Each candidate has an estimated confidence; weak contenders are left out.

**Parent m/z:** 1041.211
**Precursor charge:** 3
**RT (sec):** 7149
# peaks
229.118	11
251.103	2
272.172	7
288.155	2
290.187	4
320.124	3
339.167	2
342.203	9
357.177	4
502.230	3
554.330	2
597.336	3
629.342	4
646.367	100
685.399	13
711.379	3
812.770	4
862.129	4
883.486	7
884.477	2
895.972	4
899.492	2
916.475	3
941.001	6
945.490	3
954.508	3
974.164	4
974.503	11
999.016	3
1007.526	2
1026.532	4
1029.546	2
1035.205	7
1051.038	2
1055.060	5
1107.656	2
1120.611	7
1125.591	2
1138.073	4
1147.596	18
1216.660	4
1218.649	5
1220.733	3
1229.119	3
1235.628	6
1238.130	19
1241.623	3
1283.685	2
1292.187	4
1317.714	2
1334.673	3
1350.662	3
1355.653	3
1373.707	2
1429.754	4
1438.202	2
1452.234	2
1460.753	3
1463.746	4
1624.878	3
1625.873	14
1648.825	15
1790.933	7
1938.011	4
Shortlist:
1. SLSSSLQAPVVSTVGMQRLGTTPSVYGGAGGR picked at isotope +1, 0.55
Observed mass: 3120.611 Da (M+1 peak)
Annotated peaks: 288.155 -> b_3, 357.177 -> b_4-H2O, 974.503 -> y_20-NH3++, 1026.532 -> y_21++, 1035.205 -> prec-NH3+++, 1125.591 -> y_23++, 1373.707 -> y_28++, 1452.234 -> y_30-NH3++, 1460.753 -> y_30++

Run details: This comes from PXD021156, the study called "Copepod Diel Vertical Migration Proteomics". The sample analysed here came from Pleuromamma xiphias. The sample: material: whole body (single copepod); setting: open ocean, subtropical Atlantic, plankton tow. Digestion of the proteins employed trypsin. The instrument in this experiment was Q Exactive; ions were fragmented by HCD.